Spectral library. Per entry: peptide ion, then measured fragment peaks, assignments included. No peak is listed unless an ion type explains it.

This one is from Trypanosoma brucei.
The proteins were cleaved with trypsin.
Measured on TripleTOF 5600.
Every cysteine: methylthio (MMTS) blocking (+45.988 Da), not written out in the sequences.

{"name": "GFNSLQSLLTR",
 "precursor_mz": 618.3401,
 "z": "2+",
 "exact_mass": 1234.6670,
 "peak_mz": [120.079, 177.105, 276.170, 389.253, 406.179, 501.256, 502.237, 502.343, 516.298, 519.257, 589.365, 609.341, 609.822, 700.404, 717.426, 830.520, 847.440, 917.546, 1014.563, 1031.594],
 "RelativeIntensity": [13, 9, 10, 14, 10, 8, 8, 12, 7, 7, 40, 16, 10, 8, 100, 26, 9, 30, 9, 23],
 "assignment": ["F immonium", "a2", "y2", "y3", "b4", "b5-H2O", "b5-NH3", "y4", "y9++", "b5", "y5", "prec-H2O++", "prec-NH3++", "y6-NH3", "y6", "y7", "b8", "y8", "y9-NH3", "y9"]}
Confidence: near certain, 99%